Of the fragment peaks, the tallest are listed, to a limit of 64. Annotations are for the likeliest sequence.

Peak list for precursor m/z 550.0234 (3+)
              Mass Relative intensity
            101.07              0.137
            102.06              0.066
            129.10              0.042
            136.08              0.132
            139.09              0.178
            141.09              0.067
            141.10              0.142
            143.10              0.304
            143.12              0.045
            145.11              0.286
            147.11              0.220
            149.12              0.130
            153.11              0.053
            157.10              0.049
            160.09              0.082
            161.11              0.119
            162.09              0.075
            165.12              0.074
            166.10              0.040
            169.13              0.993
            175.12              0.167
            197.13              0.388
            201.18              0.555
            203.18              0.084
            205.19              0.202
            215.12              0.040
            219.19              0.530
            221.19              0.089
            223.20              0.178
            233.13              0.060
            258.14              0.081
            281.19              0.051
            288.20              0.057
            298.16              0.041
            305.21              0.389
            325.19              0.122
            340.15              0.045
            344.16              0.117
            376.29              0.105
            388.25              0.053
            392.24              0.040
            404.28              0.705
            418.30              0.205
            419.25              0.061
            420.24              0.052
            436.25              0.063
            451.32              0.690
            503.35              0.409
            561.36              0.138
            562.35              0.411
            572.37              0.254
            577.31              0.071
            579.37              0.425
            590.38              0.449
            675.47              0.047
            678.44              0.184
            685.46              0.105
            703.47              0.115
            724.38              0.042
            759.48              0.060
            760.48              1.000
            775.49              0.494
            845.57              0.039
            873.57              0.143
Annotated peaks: 451.32 -> y1 +K[iTRAQ8plex], 579.37 -> y2 +Q, 678.44 -> y3 +V, 775.49 -> y4 +P, 388.25 -> y4(2+), 404.28 -> b1 +[iTRAQ8plex]-V, 503.35 -> b2 +V, 590.38 -> b3 +S, 703.47 -> b4 +I, 760.48 -> b5 +G, 873.57 -> b6 +I, 561.36 -> y2-H2O, 562.35 -> y2-NH3, 572.37 -> b3-H2O, 685.46 -> b4-H2O, 376.29 -> a1, 675.47 -> a4, 845.57 -> a6, 169.13 -> internal PV-CO, 197.13 -> internal PV, 258.14 -> internal SIG, 325.19 -> internal PVQ, 101.07 -> Q immonium, 305.21 -> tag ion
Best hit: [iTRAQ8plex]-VVSIGIPVQK[iTRAQ8plex] (confidence 0.99)
Monoisotopic mass: 1647.0545 Da; Error: -3.7 ppm; Cleavages seen: 9 of 9; Observed mass: 1647.048 Da; Stretches of unproven order: none

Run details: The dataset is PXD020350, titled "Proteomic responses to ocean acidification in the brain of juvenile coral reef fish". Source species: Acanthochromis polyacanthus. Conditions of this sample: material: whole brain; time: juvenile, 5 weeks old; extract: protein, tryptic peptides, SCX fractionated; mixed channels: control and elevated CO2 (short-term, long-term, inter-generational) for sensitive and tolerant parental phenotypes. The peptides result from digestion with trypsin. The peptides were measured on Q Exactive HF.